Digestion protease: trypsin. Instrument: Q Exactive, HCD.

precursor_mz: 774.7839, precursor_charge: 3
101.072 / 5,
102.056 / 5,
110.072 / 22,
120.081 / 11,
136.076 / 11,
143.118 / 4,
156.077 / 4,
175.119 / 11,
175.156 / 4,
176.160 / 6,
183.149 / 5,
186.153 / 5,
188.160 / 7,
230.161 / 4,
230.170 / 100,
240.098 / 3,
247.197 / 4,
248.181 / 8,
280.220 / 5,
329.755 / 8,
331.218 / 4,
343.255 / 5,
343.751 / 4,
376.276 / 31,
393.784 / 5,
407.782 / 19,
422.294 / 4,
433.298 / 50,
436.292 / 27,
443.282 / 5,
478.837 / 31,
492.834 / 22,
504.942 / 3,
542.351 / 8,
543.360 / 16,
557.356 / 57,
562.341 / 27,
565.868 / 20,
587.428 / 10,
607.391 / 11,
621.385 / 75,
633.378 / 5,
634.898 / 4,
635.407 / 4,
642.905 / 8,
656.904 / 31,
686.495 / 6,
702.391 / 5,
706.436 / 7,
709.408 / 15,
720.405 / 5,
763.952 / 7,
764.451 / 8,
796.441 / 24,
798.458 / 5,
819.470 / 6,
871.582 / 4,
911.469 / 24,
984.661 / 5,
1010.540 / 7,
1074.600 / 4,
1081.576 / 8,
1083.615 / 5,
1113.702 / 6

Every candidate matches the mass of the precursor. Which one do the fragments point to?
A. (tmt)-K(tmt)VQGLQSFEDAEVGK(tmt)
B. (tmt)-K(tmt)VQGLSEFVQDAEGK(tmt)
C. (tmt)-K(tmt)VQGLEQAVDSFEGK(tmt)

Result: C, (tmt)-K(tmt)VQGLEQAVDSFEGK(tmt). Ion matches (b and y): 10 for A, 12 for B and 22 for C.

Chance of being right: 99%
Fragment ions:
  376.276 y1 +K(tmt)
  433.298 y2 +G
  562.341 y3 +E
  709.408 y4 +F
  796.441 y5 +S
  911.469 y6 +D
  1010.540 y7 +V
  1081.576 y8 +A
  587.428 b1 +(tmt)-K(tmt)
  686.495 b2 +V
  343.751 b2++
  407.782 b3++ +Q
  871.582 b4 +G
  436.292 b4++
  984.661 b5 +L
  492.834 b5++
  1113.702 b6 +E
  557.356 b6++
  621.385 b7++ +Q
  656.904 b8++ +A
  706.436 b9++ +V
  763.952 b10++ +D
  798.458 b11-H2O++
  101.072 immonium Q
  102.056 immonium E
  120.081 immonium F
  230.170 whole tag
  764.451 b10++ M+1